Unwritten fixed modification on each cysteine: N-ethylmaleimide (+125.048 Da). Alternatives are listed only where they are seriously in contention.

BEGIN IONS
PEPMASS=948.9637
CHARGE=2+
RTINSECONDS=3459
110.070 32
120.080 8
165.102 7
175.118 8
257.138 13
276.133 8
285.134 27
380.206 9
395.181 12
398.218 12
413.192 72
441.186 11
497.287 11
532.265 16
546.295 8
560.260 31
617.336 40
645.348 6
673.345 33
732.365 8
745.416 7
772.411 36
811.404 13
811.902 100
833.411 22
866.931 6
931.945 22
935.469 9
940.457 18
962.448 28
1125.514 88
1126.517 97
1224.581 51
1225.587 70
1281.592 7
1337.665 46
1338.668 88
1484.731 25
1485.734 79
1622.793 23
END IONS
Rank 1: FQHFLVYETDAGNISR
Match confidence: high
PTMs: none
Calculated monoisotopic mass: 1895.9166 Da
Explained intensity: 70%
Cleavages seen: 11 of 15
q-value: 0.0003
Order taken from the database: F1-Q2, G12-S15
Marked peaks: Imm-H at 110.070, Imm-F at 120.080, y1+ at 175.118, HF-CO internal at 257.138, b2+ at 276.133, HF internal at 285.134, b3-H2O+ at 395.181, HFL internal at 398.218, b3+ at 413.192, HFLV internal at 497.287, a4+ at 532.265, y5+ at 546.295, b4+ at 560.260, y6+ at 617.336, a5+ at 645.348, b5+ at 673.345, y7+ at 732.365, b6+ at 772.411, y14++ at 811.404, y8+ at 833.411, b7+ at 935.469, p-NH3++ at 940.457, y9+ at 962.448, y10+ at 1125.514, y10+ isotope at 1126.517, y11+ at 1224.581, y11+ isotope at 1225.587, y12+ at 1337.665, y13+ at 1484.731

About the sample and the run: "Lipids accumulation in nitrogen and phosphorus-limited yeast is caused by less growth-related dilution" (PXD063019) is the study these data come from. Organisms in this study: Yarrowia lipolytica and Rhodotorula toruloides. The sample: strain: IFO0880; material: cells; method: label-free data-dependent acquisition, Orbitrap Fusion Lumos. Proteins were proteolysed with trypsin. Fragmentation by HCD.